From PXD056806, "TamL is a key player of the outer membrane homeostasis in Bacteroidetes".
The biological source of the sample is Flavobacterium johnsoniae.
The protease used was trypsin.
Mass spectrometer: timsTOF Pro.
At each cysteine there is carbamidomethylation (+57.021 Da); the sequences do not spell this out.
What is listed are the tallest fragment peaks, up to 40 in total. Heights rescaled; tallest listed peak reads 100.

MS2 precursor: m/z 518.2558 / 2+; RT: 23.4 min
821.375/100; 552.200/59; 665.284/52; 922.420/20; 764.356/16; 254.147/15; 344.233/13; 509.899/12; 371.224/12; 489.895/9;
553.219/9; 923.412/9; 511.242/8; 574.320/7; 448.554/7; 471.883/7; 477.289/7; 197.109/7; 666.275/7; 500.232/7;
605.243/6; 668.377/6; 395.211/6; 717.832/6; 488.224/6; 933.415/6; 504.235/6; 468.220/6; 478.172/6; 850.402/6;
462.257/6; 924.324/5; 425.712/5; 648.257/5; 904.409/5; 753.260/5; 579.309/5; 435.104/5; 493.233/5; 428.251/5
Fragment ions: y4 552.200 | y5 665.284 | y6 764.356 | y7 821.375 | y8 922.420 | b4 371.224 | y5-17 648.257 | y8-18 904.409 | b3-18 254.147
Proposed sequence: ITGVICGCR (prob. 99%)
PTMs: only the fixed ones
Molecular formula: C41H74N14O13S2
Precursor mass error: -3.0 ppm
Backbone bonds with an ion: 5 of 8
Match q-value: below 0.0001
From protein: DUF2200 domain-containing protein (SAMN05444388_110156, A0A1M5SVJ3)
Protein positions: 73-81
Taxon: Flavobacterium johnsoniae
Residues the ladder does not order: C6-R9